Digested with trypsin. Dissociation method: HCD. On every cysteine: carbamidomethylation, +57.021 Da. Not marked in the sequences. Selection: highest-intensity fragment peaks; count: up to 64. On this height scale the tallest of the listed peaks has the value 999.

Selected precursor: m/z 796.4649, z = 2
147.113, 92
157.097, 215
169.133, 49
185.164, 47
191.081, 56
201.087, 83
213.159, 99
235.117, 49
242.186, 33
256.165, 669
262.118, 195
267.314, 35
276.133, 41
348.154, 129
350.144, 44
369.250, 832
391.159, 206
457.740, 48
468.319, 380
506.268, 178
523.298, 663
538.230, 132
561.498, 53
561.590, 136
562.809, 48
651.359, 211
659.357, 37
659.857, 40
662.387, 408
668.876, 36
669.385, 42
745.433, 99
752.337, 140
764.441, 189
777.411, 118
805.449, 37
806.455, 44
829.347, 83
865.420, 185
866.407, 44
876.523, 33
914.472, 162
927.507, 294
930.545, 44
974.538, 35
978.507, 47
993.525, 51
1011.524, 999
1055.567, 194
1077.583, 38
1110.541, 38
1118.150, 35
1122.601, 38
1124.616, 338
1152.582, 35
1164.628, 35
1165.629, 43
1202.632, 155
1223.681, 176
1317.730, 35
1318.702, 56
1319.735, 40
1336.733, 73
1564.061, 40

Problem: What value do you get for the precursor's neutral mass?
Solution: Mass (neutral) 1590.915 Da, computed as (m/z − 1.00728) × 2.

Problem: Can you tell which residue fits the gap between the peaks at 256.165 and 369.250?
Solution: The residue matching the gap of 113.085 is leucine or isoleucine (L/I), residue mass 113.084.

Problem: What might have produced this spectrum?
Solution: [Carbamyl]-IVLVLPHDPSFAIK
ID confidence: confident

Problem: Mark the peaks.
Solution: y1 147.11; b1 157.10; internal VL-CO 185.16; internal VL 213.16; internal PH 235.12; y2-H2O 242.19; b2 256.17; internal PHD 350.14; b3 369.25; y8²⁺ 457.74; b4 468.32; y9²⁺ 506.27; y10²⁺ 562.81; y6 662.39; y12²⁺ 668.88; y7 777.41; y8 914.47; b8 930.55; y9-H2O 993.53; y9 1011.52; y10 1124.62; y11 1223.68; y12-NH3 1319.74

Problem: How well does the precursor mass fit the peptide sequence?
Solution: By calculation the m/z is 796.4640, which means an error of +1.2 ppm.